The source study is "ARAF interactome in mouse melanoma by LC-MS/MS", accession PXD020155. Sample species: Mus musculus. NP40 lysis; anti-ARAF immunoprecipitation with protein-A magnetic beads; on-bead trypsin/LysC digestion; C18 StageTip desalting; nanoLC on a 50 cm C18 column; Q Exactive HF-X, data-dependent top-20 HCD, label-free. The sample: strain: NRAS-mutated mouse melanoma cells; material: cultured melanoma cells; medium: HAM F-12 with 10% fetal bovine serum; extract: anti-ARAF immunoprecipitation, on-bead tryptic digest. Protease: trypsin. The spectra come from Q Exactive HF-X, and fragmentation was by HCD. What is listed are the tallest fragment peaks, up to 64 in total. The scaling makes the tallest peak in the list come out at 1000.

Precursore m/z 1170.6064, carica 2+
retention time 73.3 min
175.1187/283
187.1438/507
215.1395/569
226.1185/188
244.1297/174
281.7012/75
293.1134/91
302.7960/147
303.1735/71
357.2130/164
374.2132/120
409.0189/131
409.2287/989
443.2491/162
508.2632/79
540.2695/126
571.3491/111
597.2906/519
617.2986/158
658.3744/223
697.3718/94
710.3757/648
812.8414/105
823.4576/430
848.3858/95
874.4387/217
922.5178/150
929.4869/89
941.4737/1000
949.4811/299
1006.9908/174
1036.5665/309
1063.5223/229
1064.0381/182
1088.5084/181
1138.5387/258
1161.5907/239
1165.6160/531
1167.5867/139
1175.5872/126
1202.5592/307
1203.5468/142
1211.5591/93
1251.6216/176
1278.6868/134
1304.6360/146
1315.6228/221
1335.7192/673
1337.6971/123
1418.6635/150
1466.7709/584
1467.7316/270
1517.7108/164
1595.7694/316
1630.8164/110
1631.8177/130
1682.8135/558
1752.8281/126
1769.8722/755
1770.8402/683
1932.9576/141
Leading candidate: TIIDKSSEMGIENVILGMPHR (confidence 99%)
Mods: none
Calculated mass: 2339.1977 Da
Error: +0.2 ppm
Share of listed intensity explained: 64%
From protein: 2-oxoglutarate dehydrogenase-like, mitochondrial (Ogdhl, E9Q7L0)
Residues: 298-318
Organism: Mus musculus
Residues whose order the peaks leave open: T1-I2, S7-E8, P19-H20
Peak identities: 409.2287 (y3) | 1769.8722 (y16) | 1335.7192 (y12) | 710.3757 (y6) | 1466.7709 (y13) | 215.1395 (b2) | 1682.8135 (y15) | 1165.6160 (y10) | 597.2906 (y5) | 187.1438 (a2) | 823.4576 (y7) | 1036.5665 (y9) | 949.4811 (y17++) | 175.1187 (y1) | 1161.5907 (precursor-H2O++) | 1063.5223 (y19++) | 658.3744 (b6) | 874.4387 (b8) | 244.1297 (DK internal) | 1006.9908 (y18++) | 357.2130 (IDK internal) | 443.2491 (b4) | 1418.6635 (b13) | 922.5178 (y8) | 1304.6360 (b12) | 1278.6868 (y11) | 1631.8177 (b15 13C) | 1752.8281 (y16-NH3) | 1175.5872 (b11) | 540.2695 (y4) | 571.3491 (b5) | 1630.8164 (b15)